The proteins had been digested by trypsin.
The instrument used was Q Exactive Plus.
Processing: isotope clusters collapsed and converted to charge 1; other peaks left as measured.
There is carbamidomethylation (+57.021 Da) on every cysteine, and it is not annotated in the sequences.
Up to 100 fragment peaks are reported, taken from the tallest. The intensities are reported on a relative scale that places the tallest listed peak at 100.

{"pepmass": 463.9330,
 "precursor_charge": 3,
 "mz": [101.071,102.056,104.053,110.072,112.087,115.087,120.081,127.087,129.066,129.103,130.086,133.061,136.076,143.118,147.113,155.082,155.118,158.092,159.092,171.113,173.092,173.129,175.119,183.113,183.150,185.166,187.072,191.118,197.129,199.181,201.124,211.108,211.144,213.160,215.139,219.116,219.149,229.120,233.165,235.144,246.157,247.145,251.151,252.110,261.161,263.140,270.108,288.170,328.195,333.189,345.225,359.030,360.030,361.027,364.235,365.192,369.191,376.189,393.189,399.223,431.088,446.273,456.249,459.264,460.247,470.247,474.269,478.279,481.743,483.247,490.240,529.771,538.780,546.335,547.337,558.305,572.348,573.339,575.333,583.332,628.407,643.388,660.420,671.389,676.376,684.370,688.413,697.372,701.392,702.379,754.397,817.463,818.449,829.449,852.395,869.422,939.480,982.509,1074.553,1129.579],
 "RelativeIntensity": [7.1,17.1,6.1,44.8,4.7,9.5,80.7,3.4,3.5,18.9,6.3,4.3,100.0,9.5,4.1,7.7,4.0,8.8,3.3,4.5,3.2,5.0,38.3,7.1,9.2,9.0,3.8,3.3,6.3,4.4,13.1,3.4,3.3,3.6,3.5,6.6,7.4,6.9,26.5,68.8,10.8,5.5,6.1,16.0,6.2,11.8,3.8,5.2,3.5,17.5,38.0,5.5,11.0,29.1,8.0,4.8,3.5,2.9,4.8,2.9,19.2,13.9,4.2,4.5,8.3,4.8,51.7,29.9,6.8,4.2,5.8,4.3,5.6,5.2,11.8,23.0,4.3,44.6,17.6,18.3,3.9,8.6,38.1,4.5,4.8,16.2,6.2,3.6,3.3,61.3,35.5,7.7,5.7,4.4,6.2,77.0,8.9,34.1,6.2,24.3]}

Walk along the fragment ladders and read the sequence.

Precursor (3+) at m/z 463.9330: neutral mass 1388.777 Da.

y ladder, starting at 19.018 for water plus a proton, read from the C-terminus:
y1 175.119: +156.101 = R
y2 246.157: +71.038 = A
y3 345.225: +99.068 = V
y4 474.269: +129.044 = E
y5 573.339: +99.070 = V
y6 702.379: +129.040 = E
The whole peptide (MH+) lies 687.41 above the last y ion, matching a gap, left open

b series, N-terminal residue first, counted from a proton (1.007):
b? 364.235: +363.228 = a gap, left open
b? 478.279: +114.044 = N
b? 575.333: +97.054 = P
b? 688.413: +113.080 = L/I
b? 817.463: +129.050 = E

Combined: [gap 363.228]NPLEVEVAR. These steps give only the mass of each gap. Mass does not tell L from I, so L stands for either.

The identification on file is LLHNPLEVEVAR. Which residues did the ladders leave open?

LLH weighs 363.227, for the gap of 363.228.
The peptide's calculated mass is 1388.778 Da.

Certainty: 99%
Fragment matches: 175.119 (y1); 246.157 (y2); 345.225 (y3); 474.269 (y4); 573.339 (y5); 702.379 (y6); 364.235 (b3); 478.279 (b4); 575.333 (b5); 288.170 (b5++); 688.413 (b6); 817.463 (b7); 158.092 (y1-NH3); 328.195 (y3-NH3); 684.370 (y6-H2O); 558.305 (b5-NH3); 671.389 (b6-NH3); 199.181 (a2); 547.337 (a5); 660.420 (a6); 365.192 (int. LHN); 399.223 (int. VEVA); 102.056 (imm E); 110.072 (imm H); 112.087 (imm R-NH3)